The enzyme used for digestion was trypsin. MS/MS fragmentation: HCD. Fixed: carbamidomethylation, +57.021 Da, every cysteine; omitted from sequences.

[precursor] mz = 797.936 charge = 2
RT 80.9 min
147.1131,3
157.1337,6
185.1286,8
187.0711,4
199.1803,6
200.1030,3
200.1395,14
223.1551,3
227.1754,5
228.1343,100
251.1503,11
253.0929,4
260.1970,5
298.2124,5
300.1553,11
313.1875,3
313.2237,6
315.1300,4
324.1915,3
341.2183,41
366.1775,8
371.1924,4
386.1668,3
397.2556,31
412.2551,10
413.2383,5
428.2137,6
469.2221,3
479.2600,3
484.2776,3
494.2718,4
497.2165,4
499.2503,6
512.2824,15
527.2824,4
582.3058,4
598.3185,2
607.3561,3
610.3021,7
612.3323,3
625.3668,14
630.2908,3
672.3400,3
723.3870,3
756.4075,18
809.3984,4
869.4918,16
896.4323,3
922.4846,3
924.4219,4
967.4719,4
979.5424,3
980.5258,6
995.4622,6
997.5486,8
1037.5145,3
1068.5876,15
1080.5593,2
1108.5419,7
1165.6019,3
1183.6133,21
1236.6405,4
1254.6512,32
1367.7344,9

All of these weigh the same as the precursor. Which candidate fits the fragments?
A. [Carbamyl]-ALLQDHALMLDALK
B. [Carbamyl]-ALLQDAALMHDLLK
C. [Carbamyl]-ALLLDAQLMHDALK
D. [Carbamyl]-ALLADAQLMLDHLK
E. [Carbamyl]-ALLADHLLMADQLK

Answer: D
In terms of matched b and y ions, the counts are 6 for A, 9 for B, 6 for C, 17 for D and 10 for E.

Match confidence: firm, 99%
Fragment annotation:
y_1+ 147.1131
internal LA-CO 157.1337
internal LA 185.1286
internal AD 187.0711
internal LL-CO 199.1803
internal AQ 200.1030
a_2+ 200.1395
internal HL-CO 223.1551
internal LL 227.1754
b_2+ 228.1343
internal HL 251.1503
internal DH 253.0929
y_2+ 260.1970
internal LLA 298.2124
internal LAD 300.1553
internal AQL 313.1875
a_3+ 313.2237
internal DAQ 315.1300
b_3+ 341.2183
internal LDH 366.1775
internal LADA 371.1924
internal ADAQ 386.1668
y_3+ 397.2556
b_4+ 412.2551
internal LLAD 413.2383
internal DAQL 428.2137
internal LDHL 479.2600
y_4-H2O+ 494.2718
internal MLDH 497.2165
y_4+ 512.2824
b_5+ 527.2824
b_6+ 598.3185
y_5-H2O+ 607.3561
y_5+ 625.3668
y_6+ 756.4075
y_7+ 869.4918
y_8-H2O+ 979.5424
y_8-NH3+ 980.5258
y_8+ 997.5486
y_9+ 1068.5876
y_10-H2O+ 1165.6019
y_10+ 1183.6133
y_11-H2O+ 1236.6405
y_11+ 1254.6512
y_12+ 1367.7344